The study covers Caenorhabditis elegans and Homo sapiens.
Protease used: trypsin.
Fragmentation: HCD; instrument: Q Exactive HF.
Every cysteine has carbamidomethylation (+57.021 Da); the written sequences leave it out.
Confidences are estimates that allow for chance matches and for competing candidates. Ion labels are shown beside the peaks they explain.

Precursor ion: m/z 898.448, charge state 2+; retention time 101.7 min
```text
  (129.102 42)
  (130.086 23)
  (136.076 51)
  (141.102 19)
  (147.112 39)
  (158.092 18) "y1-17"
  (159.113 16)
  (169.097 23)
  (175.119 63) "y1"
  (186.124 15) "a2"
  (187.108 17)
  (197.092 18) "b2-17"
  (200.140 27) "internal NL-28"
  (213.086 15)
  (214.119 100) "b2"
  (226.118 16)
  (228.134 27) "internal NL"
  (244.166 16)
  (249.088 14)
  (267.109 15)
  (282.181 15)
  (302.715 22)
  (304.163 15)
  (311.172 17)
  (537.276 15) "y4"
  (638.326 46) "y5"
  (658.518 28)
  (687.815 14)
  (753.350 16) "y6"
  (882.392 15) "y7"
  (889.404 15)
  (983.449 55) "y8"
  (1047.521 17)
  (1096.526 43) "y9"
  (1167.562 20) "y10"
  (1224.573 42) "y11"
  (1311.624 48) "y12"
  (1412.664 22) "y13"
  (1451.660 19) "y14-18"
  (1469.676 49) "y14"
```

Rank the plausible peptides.
VNLGTSGALTEDTNTFR
Probability correct: 99%